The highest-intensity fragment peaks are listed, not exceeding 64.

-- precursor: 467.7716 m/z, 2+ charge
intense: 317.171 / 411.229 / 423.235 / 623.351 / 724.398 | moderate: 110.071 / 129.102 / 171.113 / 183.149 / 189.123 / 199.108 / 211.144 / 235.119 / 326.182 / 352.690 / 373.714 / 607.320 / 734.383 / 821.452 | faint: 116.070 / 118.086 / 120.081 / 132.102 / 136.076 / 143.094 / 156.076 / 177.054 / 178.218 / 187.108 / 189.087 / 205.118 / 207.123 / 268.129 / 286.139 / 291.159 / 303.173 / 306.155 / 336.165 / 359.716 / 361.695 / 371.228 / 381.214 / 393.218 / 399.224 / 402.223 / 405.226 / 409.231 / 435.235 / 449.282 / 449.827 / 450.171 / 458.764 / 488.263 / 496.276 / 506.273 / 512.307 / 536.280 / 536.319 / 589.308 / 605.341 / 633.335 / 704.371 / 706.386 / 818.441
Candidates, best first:
1. LPTSLPHAV (prob. 0.50)
2. IPTSLPHAV (prob. 0.50)
I/L variants: identical fragment masses.
Neutral mass: 933.529 Da
Fragment assignments, taking the likeliest candidate: imm(H) 110.071 | y1 118.086 | y2-H2O 171.113 | a2 183.149 | int TS 189.087 | y2 189.123 | int PT 199.108 | int PH-CO 207.123 | b2 211.144 | int PH 235.119 | int PTS-H2O 268.129 | int PTS 286.139 | y6-H2O++ 303.173 | int PHA 306.155 | y3 326.182 | a4 371.228 | b7++ 373.714 | b4-H2O 381.214 | b4 399.224 | y8-H2O++ 402.223 | y4-H2O 405.226 | b8++ 409.231 | y8++ 411.229 | y4 423.235 | int SLPH 435.235 | parent-H2O++ 458.764 | int PTSLP 496.276 | b5 512.307 | y5 536.319 | y6-H2O 605.341 | y6 623.351 | int PTSLPH 633.335 | y7-H2O 706.386 | y7 724.398 | y8 821.452

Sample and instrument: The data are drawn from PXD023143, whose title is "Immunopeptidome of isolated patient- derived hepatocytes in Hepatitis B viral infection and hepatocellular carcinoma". Sample from Homo sapiens. Sample details: extract: HLA-I bound peptides (immunoprecipitation). The peptides went into the measurement without being digested by a protease. These are HCD spectra acquired on Orbitrap Fusion Lumos.